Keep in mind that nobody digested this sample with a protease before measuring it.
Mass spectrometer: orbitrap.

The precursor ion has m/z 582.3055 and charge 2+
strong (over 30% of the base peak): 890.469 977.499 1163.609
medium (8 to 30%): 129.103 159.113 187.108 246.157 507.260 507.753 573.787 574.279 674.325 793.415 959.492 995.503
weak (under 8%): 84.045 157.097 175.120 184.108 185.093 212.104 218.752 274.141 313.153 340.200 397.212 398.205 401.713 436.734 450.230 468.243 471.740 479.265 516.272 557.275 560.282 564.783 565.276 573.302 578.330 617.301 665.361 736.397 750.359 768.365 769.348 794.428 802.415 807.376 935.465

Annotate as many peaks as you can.
157.097 int SP-28
159.113 a2
175.120 y1
185.093 int SP
187.108 b2
274.141 b3
313.153 int SPGA
397.212 y8^2+
436.734 y9-18^2+
450.230 y4
573.302 precursor-18^2+
573.787 precursor-17^2+
578.330 y5
665.361 y6
736.397 y7
793.415 y8
890.469 y9
959.492 y10-18
977.499 y10
1163.609 precursor

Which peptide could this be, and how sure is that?
1) SVSPGASKTSSR [firm]

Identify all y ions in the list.
y1, y4, y5, y6, y7, y8, y9 and y10.

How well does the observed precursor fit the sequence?
That is an error of +1.9 ppm, since the calculated m/z is 582.3044.

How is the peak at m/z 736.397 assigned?
The identity of the m/z 736.397 peak is y7: the last 7 residues (ASKTSSR), charge 1+.

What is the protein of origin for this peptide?
Microphthalmia-associated transcription factor (MITF, O75030), residues 502 to 513.